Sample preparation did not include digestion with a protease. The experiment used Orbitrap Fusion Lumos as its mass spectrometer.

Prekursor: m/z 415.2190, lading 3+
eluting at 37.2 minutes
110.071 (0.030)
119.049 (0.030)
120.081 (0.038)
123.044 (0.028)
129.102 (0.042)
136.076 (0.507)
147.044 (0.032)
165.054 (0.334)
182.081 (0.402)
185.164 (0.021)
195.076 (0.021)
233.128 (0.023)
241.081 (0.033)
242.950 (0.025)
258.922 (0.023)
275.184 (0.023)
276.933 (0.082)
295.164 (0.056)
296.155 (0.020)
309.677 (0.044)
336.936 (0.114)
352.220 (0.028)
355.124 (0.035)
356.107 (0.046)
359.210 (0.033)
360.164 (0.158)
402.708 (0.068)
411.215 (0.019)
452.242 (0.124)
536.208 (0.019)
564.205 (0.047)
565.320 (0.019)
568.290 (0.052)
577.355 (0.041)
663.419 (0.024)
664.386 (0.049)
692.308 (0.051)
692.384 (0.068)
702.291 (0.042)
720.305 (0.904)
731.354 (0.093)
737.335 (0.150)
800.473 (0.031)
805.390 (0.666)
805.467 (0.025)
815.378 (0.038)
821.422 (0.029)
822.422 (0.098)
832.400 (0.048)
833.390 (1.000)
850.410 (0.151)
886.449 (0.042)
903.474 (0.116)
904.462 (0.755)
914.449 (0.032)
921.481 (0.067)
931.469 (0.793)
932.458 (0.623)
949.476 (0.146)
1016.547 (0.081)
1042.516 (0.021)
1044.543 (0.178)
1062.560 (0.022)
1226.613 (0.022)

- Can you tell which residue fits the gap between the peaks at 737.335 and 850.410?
  It works out to 113.075, which fits leucine or isoleucine (L/I) (residue mass 113.084).

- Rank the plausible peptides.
  QEDAHRIVLY
Reliability: high, 99%

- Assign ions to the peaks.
  110.071 [Imm-H], 136.076 [Imm-Y], 182.081 [y1], 241.081 [b2-NH3], 295.164 [y2], 355.124 [b3-H2O], 356.107 [b3-NH3], 360.164 [b6-H2O²⁺], 564.205 [b5-NH3], 663.419 [y5], 720.305 [b6-NH3], 737.335 [b6], 800.473 [y6], 822.422 [a7], 832.400 [b7-H2O], 833.390 [b7-NH3], 850.410 [b7], 921.481 [a8], 931.469 [b8-H2O], 932.458 [b8-NH3], 949.476 [b8], 1044.543 [b9-H2O], 1062.560 [b9]

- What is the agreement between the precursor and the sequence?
  Error -0.4 ppm vs. calculated m/z 415.2192.

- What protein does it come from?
  Patatin-like phospholipase domain-containing protein 6 (PNPLA6, Q8IY17), residues 845 to 854.